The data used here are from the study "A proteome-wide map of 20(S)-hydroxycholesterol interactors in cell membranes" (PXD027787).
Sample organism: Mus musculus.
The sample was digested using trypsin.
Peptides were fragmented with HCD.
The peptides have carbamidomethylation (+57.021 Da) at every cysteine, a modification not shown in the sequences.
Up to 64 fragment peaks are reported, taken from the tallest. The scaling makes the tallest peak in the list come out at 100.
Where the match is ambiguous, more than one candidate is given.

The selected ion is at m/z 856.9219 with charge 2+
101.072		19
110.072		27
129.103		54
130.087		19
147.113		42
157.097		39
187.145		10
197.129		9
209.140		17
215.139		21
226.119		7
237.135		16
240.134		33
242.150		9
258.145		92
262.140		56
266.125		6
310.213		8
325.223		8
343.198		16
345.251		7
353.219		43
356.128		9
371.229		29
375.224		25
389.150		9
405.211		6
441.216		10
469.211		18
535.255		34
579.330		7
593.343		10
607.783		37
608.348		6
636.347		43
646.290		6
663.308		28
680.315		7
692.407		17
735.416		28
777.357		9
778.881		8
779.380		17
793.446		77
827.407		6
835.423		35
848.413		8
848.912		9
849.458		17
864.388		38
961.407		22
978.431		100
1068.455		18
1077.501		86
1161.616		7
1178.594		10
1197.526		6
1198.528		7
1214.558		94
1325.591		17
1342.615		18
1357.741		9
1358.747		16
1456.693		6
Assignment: (carb)-LTLQHVNSNQCLDK
Conf.: 90%
Calculated mass: 1711.8312 Da; Precursor mass error: -1.1 ppm; Explained intensity: 80%; Bonds covered: 13 of 13; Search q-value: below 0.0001; Source protein: Polypeptide N-acetylgalactosaminyltransferase 1 (Galnt1, O08912); Location: 513-526; Organism: Mus musculus
Identified fragments:
immonium Q 101.07
immonium H 110.07
a1 129.10
y1-NH3 130.09
y1 147.11
b1 157.10
int TL-CO 187.15
int TL-H2O 197.13
int HV-CO 209.14
int TL 215.14
int HV 237.14
b2-H2O 240.13
int LQ 242.15
b2 258.15
y2 262.14
int QH 266.13
int TLQ 343.20
b3-H2O 353.22
b3 371.23
y3 375.22
int CLD 389.15
y4 535.26
y10++ 607.78
a5 608.35
b5 636.35
y5-NH3 646.29
y5 663.31
b6 735.42
y6 777.36
y13++ 778.88
precursor-NH3++ 848.41
precursor-NH3++ isotope 848.91
b7 849.46
y7 864.39
y8-NH3 961.41
y8 978.43
y9 1077.50
b10 1178.59
y10-NH3 1197.53
y10-NH3 isotope 1198.53
y10 1214.56
y11-NH3 1325.59
y11 1342.62